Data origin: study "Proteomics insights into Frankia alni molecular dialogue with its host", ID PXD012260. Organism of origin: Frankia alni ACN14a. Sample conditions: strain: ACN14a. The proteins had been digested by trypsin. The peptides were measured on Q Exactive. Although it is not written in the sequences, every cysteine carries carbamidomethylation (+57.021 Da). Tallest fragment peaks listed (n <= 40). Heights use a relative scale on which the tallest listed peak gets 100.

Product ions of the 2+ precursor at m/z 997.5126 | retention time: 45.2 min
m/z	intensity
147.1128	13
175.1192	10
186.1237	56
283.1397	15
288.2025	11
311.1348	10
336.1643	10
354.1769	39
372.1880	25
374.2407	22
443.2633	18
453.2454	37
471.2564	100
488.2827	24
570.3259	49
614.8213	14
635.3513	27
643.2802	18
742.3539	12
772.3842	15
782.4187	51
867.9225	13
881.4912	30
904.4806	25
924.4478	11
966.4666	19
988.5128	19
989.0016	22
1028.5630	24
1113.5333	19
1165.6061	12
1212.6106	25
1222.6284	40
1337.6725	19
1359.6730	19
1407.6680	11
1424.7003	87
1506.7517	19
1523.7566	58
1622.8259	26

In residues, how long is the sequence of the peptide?
Number of residues: 18.

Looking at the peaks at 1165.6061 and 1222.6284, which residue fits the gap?
The distance between the peaks is 57.0223, which fits the residue mass of glycine (G), 57.0215.

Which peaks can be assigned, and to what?
ion	m/z
y1+	147.11
internal GK	186.12
b4-H2O+	354.18
b4+	372.19
y3+	374.24
a5+	443.26
b5-H2O+	453.25
b5+	471.26
y4+	488.28
b6+	570.33
y5+	635.35
b8+	772.38
y6+	782.42
b16++	867.92
y7+	881.49
y16++	904.48
b17++	924.45
b10+	966.47
p-H2O++	988.51
p-NH3++	989.00
y8+	1028.56
b11+	1113.53
y9+	1165.61
b12+	1212.61
y10+	1222.63
y11+	1337.67
b13+	1359.67
y12-NH3+	1407.67
y12+	1424.70
b14+	1506.75
y13+	1523.76
y14+	1622.83

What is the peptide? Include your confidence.
* ADGKVVSDGHFVFFNNLK - 99%

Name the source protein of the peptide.
Tellurium resistance protein terE (terE, Q0RDE6), residues 50 to 67.